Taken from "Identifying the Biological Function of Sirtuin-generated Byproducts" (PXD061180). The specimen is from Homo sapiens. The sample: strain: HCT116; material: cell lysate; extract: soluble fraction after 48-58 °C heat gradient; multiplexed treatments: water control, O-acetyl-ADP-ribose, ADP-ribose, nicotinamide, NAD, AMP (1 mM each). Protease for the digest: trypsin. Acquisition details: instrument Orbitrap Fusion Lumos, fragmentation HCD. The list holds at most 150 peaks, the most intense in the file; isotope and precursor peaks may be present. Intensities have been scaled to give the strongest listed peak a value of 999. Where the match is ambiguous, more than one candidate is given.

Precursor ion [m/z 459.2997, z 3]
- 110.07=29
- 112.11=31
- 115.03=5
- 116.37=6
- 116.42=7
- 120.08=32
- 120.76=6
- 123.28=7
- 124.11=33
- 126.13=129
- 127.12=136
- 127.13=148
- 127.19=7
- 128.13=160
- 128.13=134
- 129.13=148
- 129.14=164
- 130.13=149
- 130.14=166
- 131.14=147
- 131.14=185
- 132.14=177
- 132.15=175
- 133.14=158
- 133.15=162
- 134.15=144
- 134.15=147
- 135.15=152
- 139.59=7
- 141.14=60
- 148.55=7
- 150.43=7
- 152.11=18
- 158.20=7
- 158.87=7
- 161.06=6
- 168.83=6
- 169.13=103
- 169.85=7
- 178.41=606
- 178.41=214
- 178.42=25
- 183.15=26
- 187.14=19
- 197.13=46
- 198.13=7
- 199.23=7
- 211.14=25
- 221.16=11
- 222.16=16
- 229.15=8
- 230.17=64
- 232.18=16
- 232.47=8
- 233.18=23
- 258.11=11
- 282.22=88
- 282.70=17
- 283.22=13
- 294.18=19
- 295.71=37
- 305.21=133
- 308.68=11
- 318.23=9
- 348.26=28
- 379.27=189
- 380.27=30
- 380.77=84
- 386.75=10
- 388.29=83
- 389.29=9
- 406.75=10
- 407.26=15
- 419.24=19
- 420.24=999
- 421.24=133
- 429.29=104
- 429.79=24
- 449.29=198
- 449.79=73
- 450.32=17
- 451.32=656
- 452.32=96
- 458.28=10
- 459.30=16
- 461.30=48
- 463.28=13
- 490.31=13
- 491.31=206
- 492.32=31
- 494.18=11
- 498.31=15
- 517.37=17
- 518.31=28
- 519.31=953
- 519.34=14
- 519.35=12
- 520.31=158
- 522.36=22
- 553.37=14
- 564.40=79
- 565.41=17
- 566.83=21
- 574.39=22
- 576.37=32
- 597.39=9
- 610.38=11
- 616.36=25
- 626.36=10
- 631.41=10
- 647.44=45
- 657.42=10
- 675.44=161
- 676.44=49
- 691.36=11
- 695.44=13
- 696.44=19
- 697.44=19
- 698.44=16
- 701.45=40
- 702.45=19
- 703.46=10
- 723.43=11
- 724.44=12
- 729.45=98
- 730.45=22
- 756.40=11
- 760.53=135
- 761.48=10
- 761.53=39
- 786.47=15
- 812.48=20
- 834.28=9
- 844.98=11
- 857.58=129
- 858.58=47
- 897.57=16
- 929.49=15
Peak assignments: y1 +K[TMTpro] = 451.32, y2 +I = 564.40, y2^2 = 282.70, y3 +T[Dehydrated] = 647.44, y4 +L = 760.53, y4^2 = 380.77, y5 +P = 857.58, y5^2 = 429.29, b1 +[TMTpro]-D = 420.24, b2 +V = 519.31, b3 +P = 616.36, b4 +L = 729.45, b5 +T[Dehydrated] = 812.48, a2 = 491.31, a4 = 701.45, precursor^3 = 459.30, internal VP-28 = 169.13, internal PL-28 = 183.15, internal VP = 197.13, internal PL = 211.14, internal PLT[Dehydrated] = 294.18, internal PLT[Dehydrated]I = 407.26, whole tag = 305.21, reporter ion = 126.13, reporter ion = 127.12, reporter ion = 127.13, reporter ion = 128.13, reporter ion = 128.13, reporter ion = 129.13, reporter ion = 129.14, reporter ion = 130.13, reporter ion = 130.14, reporter ion = 131.14, reporter ion = 131.14, reporter ion = 132.14, reporter ion = 132.15, reporter ion = 133.14, reporter ion = 133.15, reporter ion = 134.15, reporter ion = 134.15, reporter ion = 135.15, internal VP M+1 = 198.13, b1 M+1 = 421.24, y5^2 M+1 = 429.79, y1 M+1 = 452.32, a2 M+1 = 492.32, b2 M+1 = 520.31, y2 M+1 = 565.41, a4 M+1 = 702.45, a4 M+2 = 703.46, b4 M+1 = 730.45, y4 M+1 = 761.53, y5 M+1 = 858.58
Call: [TMTpro]-DVPLT[Dehydrated]IK[TMTpro]
Confidence: 90%
Molecular formula: C52[13C]14H112N10[15N]4O16; Calculated mass: 1374.8732 Da; Precursor error: +3.0 ppm; Cleavages seen: 6 of 6; Species: Homo sapiens; Measured neutral mass: 1374.877 Da; Residues the ladder does not order: none